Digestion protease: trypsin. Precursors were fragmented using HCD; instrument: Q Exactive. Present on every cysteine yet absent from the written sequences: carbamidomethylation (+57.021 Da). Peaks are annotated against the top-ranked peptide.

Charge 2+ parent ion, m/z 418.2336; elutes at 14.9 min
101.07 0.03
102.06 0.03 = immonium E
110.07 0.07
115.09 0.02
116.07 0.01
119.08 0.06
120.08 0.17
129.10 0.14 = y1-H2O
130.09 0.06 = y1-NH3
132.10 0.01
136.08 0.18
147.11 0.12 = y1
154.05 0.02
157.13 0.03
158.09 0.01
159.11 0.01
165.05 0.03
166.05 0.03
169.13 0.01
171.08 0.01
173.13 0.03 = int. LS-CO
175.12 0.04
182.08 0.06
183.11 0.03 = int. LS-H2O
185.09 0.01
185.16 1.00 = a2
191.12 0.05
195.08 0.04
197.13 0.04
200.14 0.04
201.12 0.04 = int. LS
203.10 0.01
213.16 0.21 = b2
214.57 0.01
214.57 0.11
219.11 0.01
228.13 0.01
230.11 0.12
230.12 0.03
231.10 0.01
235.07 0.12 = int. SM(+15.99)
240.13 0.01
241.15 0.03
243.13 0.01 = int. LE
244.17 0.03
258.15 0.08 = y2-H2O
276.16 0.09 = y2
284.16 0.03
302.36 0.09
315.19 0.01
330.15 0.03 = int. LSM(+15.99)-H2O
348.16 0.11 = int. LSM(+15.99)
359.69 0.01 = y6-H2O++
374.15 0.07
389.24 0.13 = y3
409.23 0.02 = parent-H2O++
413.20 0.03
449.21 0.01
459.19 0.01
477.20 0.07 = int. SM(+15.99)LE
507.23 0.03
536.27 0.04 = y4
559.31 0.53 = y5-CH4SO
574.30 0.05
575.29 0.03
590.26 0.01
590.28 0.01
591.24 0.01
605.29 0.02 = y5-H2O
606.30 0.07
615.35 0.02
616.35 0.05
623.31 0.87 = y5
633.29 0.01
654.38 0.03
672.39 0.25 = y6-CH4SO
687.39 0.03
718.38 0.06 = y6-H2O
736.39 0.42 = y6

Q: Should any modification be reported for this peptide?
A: Yes. On the peptide: oxidation on M4.

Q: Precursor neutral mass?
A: 834.453 Da = 2 × (m/z − 1.00728).

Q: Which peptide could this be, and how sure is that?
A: VLSM(+15.99)LEK, 0.99